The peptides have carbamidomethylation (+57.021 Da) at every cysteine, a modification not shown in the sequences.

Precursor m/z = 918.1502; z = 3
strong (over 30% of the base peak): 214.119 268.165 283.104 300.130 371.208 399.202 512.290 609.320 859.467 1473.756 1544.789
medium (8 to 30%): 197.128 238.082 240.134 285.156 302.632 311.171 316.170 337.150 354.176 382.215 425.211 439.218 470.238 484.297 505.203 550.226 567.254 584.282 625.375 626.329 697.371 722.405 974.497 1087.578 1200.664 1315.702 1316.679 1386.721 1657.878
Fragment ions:
* 197.128 = internal PV
* 214.119 = internal NV
* 268.165 = internal PVA
* 283.104 = b3-NH3
* 285.156 = internal NVA
* 300.130 = b3
* 311.171 = internal NPV
* 316.170 = internal AML
* 399.202 = b4
* 439.218 = y3
* 470.238 = b5
* 512.290 = internal PVAML
* 567.254 = b6-NH3
* 584.282 = b6
* 609.320 = y5
* 625.375 = internal PVAMLL
* 722.405 = y6
* 859.467 = y7
* 974.497 = y8
* 1087.578 = y9
* 1200.664 = y10
* 1315.702 = y11
* 1386.721 = y12
* 1473.756 = y13
* 1544.789 = y14
* 1657.878 = y15
Sequences that fit:
1. GQNVANPVAMLLASADLLDHLGLYEK | almost certain, 99%
Modified residues: none
Mass error: +0.8 ppm
Intensity explained: 78%
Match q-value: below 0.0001
Measured neutral mass: 2751.429 Da

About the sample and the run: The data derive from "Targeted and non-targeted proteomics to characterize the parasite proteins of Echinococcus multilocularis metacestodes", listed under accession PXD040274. organism=Echinococcus multilocularis. Experimental condition: material: metacestode vesicle tissue; method: nanoLC C18, Q Exactive, data-dependent label-free. The protease used was trypsin. The fragmentation method was HCD.